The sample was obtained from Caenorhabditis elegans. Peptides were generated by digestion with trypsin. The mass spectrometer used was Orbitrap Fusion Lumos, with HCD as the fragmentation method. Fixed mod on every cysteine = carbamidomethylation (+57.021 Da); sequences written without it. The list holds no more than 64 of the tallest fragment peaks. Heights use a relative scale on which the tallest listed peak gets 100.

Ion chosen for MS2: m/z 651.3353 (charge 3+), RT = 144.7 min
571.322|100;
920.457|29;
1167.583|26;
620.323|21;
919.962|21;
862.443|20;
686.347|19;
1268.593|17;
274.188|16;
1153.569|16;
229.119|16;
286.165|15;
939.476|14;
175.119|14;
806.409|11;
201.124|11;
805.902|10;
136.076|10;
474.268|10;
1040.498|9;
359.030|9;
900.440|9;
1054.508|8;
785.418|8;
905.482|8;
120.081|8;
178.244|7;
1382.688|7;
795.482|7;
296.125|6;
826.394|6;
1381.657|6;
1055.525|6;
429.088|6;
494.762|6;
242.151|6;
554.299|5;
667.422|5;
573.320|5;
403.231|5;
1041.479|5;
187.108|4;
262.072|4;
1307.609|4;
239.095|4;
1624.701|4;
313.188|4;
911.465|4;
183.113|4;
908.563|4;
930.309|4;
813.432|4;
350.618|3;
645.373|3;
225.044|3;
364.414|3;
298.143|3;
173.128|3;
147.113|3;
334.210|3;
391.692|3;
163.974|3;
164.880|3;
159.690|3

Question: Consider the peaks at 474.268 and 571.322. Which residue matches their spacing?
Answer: The difference is 97.054, which corresponds to proline (P), residue mass 97.053.

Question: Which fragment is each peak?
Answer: 175.119 is y1; 274.188 is y2; 403.231 is y3; 474.268 is y4; 571.322 is y5; 286.165 is y5^2; 686.347 is y6; 785.418 is y7; 900.440 is y8; 805.902 is y13^2; 862.443 is y14^2; 919.962 is y15^2; 229.119 is b2; 645.373 is b5; 905.482 is b7; 1167.583 is b9; 554.299 is y5-NH3; 201.124 is a2; 120.081 is imm. F; 136.076 is imm. Y; 806.409 is y13^2+i; 920.457 is y15^2+i

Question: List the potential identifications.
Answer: {"IDLFRPYFDVDPAEVR": 0.99}

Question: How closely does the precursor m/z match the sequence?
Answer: The expected m/z is 651.3353, making the error +0.1 ppm.

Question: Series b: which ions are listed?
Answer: b2, b5, b7 and b9.

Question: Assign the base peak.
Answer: The identity of the m/z 571.322 peak is y5: the last 5 residues (PAEVR), charge 1+.

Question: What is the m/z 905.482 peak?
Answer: m/z 905.482 corresponds to b7, i.e. the first 7 residues (IDLFRPY), charge 1+.